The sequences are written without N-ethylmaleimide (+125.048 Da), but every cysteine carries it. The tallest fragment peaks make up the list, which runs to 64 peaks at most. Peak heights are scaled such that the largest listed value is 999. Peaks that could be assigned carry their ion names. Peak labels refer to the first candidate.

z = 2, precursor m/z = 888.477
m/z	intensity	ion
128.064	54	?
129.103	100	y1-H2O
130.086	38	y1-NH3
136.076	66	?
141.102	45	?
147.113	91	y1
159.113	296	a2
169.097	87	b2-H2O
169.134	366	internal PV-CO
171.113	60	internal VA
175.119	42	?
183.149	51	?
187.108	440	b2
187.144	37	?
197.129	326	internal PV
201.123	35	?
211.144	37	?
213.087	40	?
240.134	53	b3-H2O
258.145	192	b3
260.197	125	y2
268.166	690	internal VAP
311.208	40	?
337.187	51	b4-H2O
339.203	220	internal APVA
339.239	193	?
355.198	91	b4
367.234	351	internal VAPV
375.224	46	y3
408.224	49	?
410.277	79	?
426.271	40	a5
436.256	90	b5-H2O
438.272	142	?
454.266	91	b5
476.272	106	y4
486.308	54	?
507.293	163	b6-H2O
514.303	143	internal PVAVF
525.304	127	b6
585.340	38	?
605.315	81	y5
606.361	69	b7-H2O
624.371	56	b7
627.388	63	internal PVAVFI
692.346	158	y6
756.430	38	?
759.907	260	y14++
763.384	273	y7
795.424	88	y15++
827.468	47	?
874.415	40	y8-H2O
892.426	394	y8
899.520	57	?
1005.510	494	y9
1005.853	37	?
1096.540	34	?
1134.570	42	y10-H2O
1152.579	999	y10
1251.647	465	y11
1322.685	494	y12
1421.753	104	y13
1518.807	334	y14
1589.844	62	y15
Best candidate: SVAPVAVFIEASETDLK, confident
Modifications: none; Molecular formula: C80H130N18O27; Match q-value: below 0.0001; Protein: Eukaryotic translation initiation factor 4G1, isoform B (eIF4G1, A8DZ29); Position in protein: 1544-1560; Protein's organism: Drosophila melanogaster; Order not shown by the fragments: S1-V2

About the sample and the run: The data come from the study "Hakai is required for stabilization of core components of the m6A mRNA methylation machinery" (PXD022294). Species: Drosophila melanogaster. The sample: strain: S2R+; material: cells; genotype: control knockdown (lacZ dsRNA). The proteins were cleaved with trypsin. Note that the data were acquired on Q Exactive Plus with HCD fragmentation.